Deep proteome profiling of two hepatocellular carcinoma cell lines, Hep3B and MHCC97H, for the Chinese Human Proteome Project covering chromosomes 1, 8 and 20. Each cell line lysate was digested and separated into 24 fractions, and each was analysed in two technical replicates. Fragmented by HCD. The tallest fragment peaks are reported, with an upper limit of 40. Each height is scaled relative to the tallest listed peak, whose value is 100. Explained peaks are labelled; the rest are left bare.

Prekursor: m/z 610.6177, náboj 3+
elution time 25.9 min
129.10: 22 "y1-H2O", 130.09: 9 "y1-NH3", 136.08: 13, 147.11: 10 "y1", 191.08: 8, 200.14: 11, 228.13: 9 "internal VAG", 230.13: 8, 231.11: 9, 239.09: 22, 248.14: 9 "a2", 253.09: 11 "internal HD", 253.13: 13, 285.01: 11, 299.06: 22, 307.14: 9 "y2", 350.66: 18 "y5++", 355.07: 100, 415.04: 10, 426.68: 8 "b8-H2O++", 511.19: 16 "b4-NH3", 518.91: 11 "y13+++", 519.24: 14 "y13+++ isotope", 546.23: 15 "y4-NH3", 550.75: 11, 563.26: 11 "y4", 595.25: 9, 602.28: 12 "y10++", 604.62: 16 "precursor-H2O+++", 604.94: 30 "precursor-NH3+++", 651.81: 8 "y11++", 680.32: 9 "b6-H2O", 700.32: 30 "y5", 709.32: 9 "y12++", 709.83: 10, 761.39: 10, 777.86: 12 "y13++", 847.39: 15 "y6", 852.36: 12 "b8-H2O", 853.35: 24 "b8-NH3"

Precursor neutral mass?
Evaluating 3 × (m/z − 1.00728) gives 1828.831 Da.

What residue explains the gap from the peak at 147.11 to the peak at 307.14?
With a residue mass of 160.03, cysteine (C) with carbamidomethylation matches the gap of 160.03.

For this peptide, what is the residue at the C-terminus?
Lysine, written K.

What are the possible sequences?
{"QFHDVAGDIFHQQC(cam)K": "99%"}